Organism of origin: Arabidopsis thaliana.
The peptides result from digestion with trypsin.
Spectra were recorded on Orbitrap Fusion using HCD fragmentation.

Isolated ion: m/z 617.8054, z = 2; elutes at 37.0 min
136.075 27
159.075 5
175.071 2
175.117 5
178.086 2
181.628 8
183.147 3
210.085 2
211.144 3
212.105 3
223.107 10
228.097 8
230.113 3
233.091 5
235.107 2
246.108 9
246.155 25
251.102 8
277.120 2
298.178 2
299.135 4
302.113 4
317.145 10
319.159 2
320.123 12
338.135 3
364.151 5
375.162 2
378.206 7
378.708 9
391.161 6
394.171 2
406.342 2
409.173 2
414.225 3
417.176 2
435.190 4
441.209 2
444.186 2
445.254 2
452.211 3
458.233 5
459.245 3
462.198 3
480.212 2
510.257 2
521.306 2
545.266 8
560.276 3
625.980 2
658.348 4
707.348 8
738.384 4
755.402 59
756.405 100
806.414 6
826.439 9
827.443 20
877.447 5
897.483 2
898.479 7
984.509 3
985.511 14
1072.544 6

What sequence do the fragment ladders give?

Precursor at m/z 617.8054 and 2+, hence neutral mass 1233.596 Da.

Start at 19.018 (water plus a proton) and follow the y series from the C-terminus:
y1 175.117: +156.099 = R
y2 246.155: +71.038 = A
y4 458.233: +212.078 = a gap (could be D + P, in either order)
y5 545.266: +87.033 = S
y6 658.348: +113.082 = L/I
y7 755.402: +97.054 = P
y8 826.439: +71.037 = A
y9 897.483: +71.044 = A
y10 984.509: +87.026 = S
Remaining mass between the last y ion and MH+: 250.09 = a gap (could be C + F, or S + Y, in either order)

b ladder from the N-terminus, baseline proton = 1.007:
b2 251.102: +250.095 = a gap (could be C + F, or S + Y, in either order)
b3 338.135: +87.033 = S
b4 409.173: +71.038 = A
b5 480.212: +71.039 = A

Together the steps give <gap 250.095>SAAPLS<gap 212.078>AR, with each open stretch written as its mass. Each L may be isoleucine.

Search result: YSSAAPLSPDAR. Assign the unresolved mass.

- YS: calculated 250.095, observed 250.095
- PD: calculated 212.080, observed 212.078
Whole peptide: calculated 1233.599 Da, measured 1233.596.

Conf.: 99%
Matched peaks: y1 (175.117); y2 (246.155); y4 (458.233); y5 (545.266); y6 (658.348); y7 (755.402); y7++ (378.206); y8 (826.439); y9 (897.483); y10 (984.509); b2 (251.102); b3 (338.135); b4 (409.173); b5 (480.212); y4-NH3 (441.209); y7-NH3 (738.384); b2-H2O (233.091); b3-H2O (320.123); b4-H2O (391.161); b5-H2O (462.198); a2 (223.107); a5 (452.211); int SA (159.075); int SS (175.071); int PL-CO (183.147); int PL (211.144); int SAA-H2O (212.105); int SSA-H2O (228.097); int SAA (230.113); int SSA (246.108); int PLS (298.178); int SSAA (317.145); int PLSPD (510.257); Imm-Y (136.075)